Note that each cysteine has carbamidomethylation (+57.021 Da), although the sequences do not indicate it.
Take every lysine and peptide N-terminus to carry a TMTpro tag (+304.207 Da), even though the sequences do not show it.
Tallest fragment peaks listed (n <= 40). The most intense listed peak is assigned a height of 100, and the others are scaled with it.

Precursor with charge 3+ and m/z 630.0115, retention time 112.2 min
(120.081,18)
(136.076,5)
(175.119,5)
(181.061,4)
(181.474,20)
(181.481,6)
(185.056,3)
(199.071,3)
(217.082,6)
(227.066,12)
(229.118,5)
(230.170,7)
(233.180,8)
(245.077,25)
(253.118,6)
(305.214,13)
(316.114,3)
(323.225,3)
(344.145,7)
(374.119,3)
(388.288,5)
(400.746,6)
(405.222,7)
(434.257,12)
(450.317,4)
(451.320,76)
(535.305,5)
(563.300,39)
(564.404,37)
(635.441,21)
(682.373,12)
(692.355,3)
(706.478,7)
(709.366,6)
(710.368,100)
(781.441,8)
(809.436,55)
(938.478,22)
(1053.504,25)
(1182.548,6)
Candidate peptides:
  EEFVEDEAALK, very strong
Modified residues: only the fixed ones; Calculated monoisotopic mass: 1887.0123 Da; Bond coverage: 10 of 10; Species: Mus musculus; Measured neutral mass: 1887.013 Da; Order taken from the database: none
Interpreted peaks:
120.081	imm(F)
217.082	internal ED-CO
227.066	internal ED-H2O
229.118	internal VE
245.077	internal ED
305.214	cleaved tag
316.114	internal DEA
344.145	internal VED
374.119	internal EDE
434.257	b1
451.320	y1
535.305	a2
563.300	b2
564.404	y2
635.441	y3
682.373	a3
692.355	b3-H2O
706.478	y4
710.368	b3
781.441	a4
809.436	b4
938.478	b5
1053.504	b6
1182.548	b7

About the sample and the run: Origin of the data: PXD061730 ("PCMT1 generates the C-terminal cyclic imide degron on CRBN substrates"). Species in the dataset: Homo sapiens and Mus musculus. Experimental condition: run type: fraction series; material: hippocampus; tmt channels: wild type and Crbn knockout mice (4 each); fraction: 4. Proteolysis: trypsin. Which instrument and fragmentation? Orbitrap Eclipse and HCD.